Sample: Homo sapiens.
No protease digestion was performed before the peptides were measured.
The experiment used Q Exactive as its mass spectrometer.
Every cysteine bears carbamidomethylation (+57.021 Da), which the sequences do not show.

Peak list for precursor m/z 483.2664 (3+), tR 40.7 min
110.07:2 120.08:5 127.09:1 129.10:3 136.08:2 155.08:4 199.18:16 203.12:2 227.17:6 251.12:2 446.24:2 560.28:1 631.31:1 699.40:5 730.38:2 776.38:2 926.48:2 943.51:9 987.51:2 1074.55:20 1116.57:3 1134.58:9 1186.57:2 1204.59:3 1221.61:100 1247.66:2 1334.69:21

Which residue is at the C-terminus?
The residue is serine (S).

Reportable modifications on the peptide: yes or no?
Nope.

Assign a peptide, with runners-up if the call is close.
LLFMGRVANPSRS (0.99)

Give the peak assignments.
1221.61 y11+
1334.69 y12+
1074.55 y10+
199.18 a2+
943.51 y9+
227.17 b2+
120.08 imm F
1204.59 y11-NH3+
446.24 y4+
926.48 y9-NH3+
730.38 y7+
631.31 y6+
560.28 y5+

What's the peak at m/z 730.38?
m/z: 730.38 | Ion: y7+ | Description: the last 7 residues (VANPSRS), charge 1+

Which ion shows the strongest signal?
What appears at m/z 1221.61 is y11+, namely the last 11 residues (FMGRVANPSRS), charge 1+.

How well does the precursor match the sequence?
The expected m/z is 483.2661, making the error +0.6 ppm.